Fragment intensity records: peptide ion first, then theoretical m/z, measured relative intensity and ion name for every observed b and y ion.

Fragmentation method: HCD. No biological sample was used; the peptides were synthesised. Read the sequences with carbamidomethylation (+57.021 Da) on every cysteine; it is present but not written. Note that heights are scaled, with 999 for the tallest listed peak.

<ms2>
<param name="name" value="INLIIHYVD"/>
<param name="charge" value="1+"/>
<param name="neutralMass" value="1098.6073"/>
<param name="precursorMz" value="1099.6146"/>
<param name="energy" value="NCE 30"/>
<Mz>228.134 341.218 454.302 533.235 567.386 646.320 704.445 867.509 966.577</Mz>
<height>430 999 789 759 210 170 609 549 210</height>
<label>"b2" "b3" "b4" "y4" "b5" "y5" "b6" "b7" "b8"</label>
</ms2>

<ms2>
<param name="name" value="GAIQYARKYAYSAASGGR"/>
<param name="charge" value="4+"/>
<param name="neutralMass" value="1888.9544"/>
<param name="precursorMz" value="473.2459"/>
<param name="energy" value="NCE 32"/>
<Mz>129.066 175.119 188.601 224.119 232.140 242.150 289.162 370.208 376.194 429.228 447.231 518.268 526.288 533.272 550.278 561.806 587.973 604.309 605.300 643.338 643.834 679.352 686.854 722.373 760.410 760.884 768.363 824.913</Mz>
<height>60 110 100 30 70 230 440 40 999 80 460 110 20 30 40 30 60 10 100 20 10 20 30 40 20 50 20 20</height>
<label>"b2" "y1" "y4²⁺" "y5²⁺" "y2" "b3" "y3" "b4" "y4" "b11³⁺" "y5" "y6" "b9²⁺" "b5" "y15³⁺" "b10²⁺" "y16³⁺" "b6" "y7" "b11²⁺" "y12²⁺" "y13²⁺" "b12²⁺" "b13²⁺" "b7" "y14²⁺" "y8" "y15²⁺"</label>
</ms2>

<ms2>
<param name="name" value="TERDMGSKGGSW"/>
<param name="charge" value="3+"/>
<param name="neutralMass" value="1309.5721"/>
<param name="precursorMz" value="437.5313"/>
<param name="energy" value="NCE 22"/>
<Mz>194.103 205.097 231.098 251.616 292.129 311.153 317.137 339.664 345.647 387.199 405.184 406.172 453.211 502.226 510.232 534.267 540.748 553.748 605.269 621.299 633.266 678.321 690.288 777.320 809.361 905.415</Mz>
<height>11 473 84 137 74 32 105 74 53 42 32 21 42 326 200 105 526 999 704 273 158 652 95 147 21 21</height>
<label>"b3²⁺" "y1" "b2" "b4²⁺" "y2" "y6²⁺" "b5²⁺" "y7²⁺" "b6²⁺" "b3" "y8²⁺" "y4" "b8²⁺" "b4" "b10²⁺" "y5" "y10²⁺" "b11²⁺" "y11²⁺" "y6" "b5" "y7" "b6" "b7" "y8" "b8"</label>
</ms2>

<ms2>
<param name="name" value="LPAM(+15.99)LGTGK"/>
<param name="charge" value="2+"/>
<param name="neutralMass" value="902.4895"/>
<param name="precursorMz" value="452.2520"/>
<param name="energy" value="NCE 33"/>
<Mz>147.113 204.134 211.144 282.181 305.182 347.184 362.203 395.710 429.217 475.287 542.301 622.323 693.360 790.413</Mz>
<height>90 70 60 20 50 10 150 999 50 170 10 190 380 200</height>
<label>"y1" "y2" "b2" "b3" "y3" "y7²⁺" "y4" "y8²⁺" "b4" "y5" "b5" "y6" "y7" "y8"</label>
</ms2>

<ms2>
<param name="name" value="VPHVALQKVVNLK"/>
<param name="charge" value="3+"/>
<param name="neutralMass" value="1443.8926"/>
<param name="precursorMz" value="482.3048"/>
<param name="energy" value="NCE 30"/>
<Mz>147.113 197.128 237.158 260.197 334.187 350.739 374.240 437.269 473.308 486.803 504.293 506.829 556.364 572.377 617.377 624.893 673.419 700.472 745.436 828.530 941.614 1012.651 1111.720</Mz>
<height>431 216 98 157 196 78 118 78 529 98 98 118 490 627 137 999 451 333 98 59 59 235 78</height>
<label>"y1" "b2" "y4²⁺" "y2" "b3" "y6²⁺" "y3" "b8²⁺" "y4" "b9²⁺" "b5" "y9²⁺" "y10²⁺" "y5" "b6" "y11²⁺" "y12²⁺" "y6" "b7" "y7" "y8" "y9" "y10"</label>
</ms2>

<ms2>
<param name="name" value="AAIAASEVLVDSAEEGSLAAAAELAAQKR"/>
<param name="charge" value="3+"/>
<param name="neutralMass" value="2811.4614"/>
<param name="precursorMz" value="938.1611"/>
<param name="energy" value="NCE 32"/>
<Mz>143.081 175.119 256.166 303.214 327.203 398.240 431.272 479.277 485.272 502.310 514.796 550.315 573.347 606.857 614.314 650.373 678.883 686.431 713.383 743.405 807.926 815.473 826.467 843.444 886.510 886.961 925.535 944.474 957.548 994.008 1028.585 1050.550 1099.622 1100.084 1164.606 1208.122 1212.706 1243.640 1279.159 1299.738 1356.759 1485.802 1614.845 1685.882 1772.914 1887.941 1987.009</Mz>
<height>129 247 999 129 729 306 188 24 106 353 24 47 376 24 235 71 106 341 447 141 176 353 188 176 599 540 71 835 764 976 952 987 952 529 200 435 364 294 176 223 576 294 176 82 71 141 47</height>
<label>"b2" "y1" "b3" "y2" "b4" "b5" "y3" "y9²⁺" "b6" "y4" "y10²⁺" "y11²⁺" "y5" "y12²⁺" "b7" "y13²⁺" "y14²⁺" "y6" "b8" "y15²⁺" "y16²⁺" "y7" "b9" "y17²⁺" "y8" "y18²⁺" "b10" "y19²⁺" "y9" "y20²⁺" "y10" "y21²⁺" "y11" "y22²⁺" "y23²⁺" "y24²⁺" "y12" "y25²⁺" "y26²⁺" "y13" "y14" "y15" "y16" "y17" "y18" "y19" "y20"</label>
</ms2>

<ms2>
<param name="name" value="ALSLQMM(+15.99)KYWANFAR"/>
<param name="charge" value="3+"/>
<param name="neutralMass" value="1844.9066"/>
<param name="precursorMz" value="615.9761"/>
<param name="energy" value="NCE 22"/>
<Mz>175.119 185.128 246.156 272.160 382.696 385.245 393.224 460.241 507.267 513.303 528.275 541.772 578.305 601.792 634.812 644.344 667.313 670.331 731.342 764.384 787.884 791.379 800.886 831.400 887.942 919.474 927.447 1082.537</Mz>
<height>20 250 20 90 30 20 30 20 120 30 100 30 290 70 80 10 210 40 270 150 170 20 10 999 20 30 30 50</height>
<label>"y1" "b2" "y2" "b3" "y6²⁺" "b4" "y3" "b8²⁺" "y4" "b5" "y8²⁺" "b9²⁺" "y5" "y9²⁺" "b10²⁺" "b6" "y10²⁺" "b11²⁺" "y11²⁺" "y6" "y12²⁺" "b7" "b13²⁺" "y13²⁺" "y14²⁺" "b8" "y7" "b9"</label>
</ms2>

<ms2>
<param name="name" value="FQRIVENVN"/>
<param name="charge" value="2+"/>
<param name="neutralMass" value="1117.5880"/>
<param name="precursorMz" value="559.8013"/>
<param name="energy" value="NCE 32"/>
<Mz>133.061 232.129 276.134 322.698 387.219 432.235 444.240 493.775 545.319 644.388 773.430 843.468 887.473 986.542</Mz>
<height>509 90 30 20 50 110 100 60 90 220 370 50 999 220</height>
<label>"y1" "y2" "b2" "b5²⁺" "b6²⁺" "b3" "b7²⁺" "b8²⁺" "b4" "b5" "b6" "y7" "b7" "b8"</label>
</ms2>

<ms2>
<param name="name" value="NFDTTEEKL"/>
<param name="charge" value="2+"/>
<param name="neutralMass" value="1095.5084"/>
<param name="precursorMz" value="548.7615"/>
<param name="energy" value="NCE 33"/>
<Mz>132.102 260.197 262.119 377.146 389.239 478.193 491.740 518.282 619.330 720.377 835.404 982.473</Mz>
<height>739 450 310 70 220 30 40 180 260 420 999 120</height>
<label>"y1" "y2" "b2" "b3" "y3" "b4" "y8²⁺" "y4" "y5" "y6" "y7" "y8"</label>
</ms2>